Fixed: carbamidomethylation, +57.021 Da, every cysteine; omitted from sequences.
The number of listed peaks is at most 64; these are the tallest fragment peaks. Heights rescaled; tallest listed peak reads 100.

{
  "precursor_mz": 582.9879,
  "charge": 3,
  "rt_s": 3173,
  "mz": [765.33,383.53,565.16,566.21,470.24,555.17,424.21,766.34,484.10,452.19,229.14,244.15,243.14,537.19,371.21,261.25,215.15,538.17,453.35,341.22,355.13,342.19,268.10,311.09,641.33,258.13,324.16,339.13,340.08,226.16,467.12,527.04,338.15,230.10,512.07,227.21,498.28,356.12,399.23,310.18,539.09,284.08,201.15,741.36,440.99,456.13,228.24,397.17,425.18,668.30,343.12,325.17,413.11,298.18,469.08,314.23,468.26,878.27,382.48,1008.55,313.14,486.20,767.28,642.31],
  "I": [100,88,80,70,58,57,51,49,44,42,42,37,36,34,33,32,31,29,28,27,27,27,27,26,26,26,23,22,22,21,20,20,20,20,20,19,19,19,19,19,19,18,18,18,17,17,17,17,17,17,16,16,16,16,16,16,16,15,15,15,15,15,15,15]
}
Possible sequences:
- LTALQNVELPMIYNK [confident]
PTMs: none | Formula: C79H131N19O23S | Mass error: +1.9 ppm | Protein match: Uncharacterized ABC transporter ATP-binding protein YvrO (yvrO, O34979) | Location: 98-112 | Precursor neutral mass: 1745.942 Da
Fragment assignments: y6 (765.33), y3 (424.21), y6 iso1 (766.34), y2-NH3 (244.15), y2-H2O (243.14), y4 (537.19), b7++ or a4 (371.21), y2 (261.25), b2 (215.15), b3-H2O (268.10), b6 (641.33), a3 (258.13), b4 (399.23), y3 iso1 (425.18), y5 (668.30)

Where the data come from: The biological material was derived from Bacillus subtilis subsp. subtilis NCIB 3610 = ATCC 6051 = DSM 10. Recorded for this sample: strain: NCIB 3610; material: pellicle biofilm cells; time: 28 h. Digest: trypsin. The method of fragmentation was HCD. Fragment masses are of low resolution, good to about 0.5 m/z.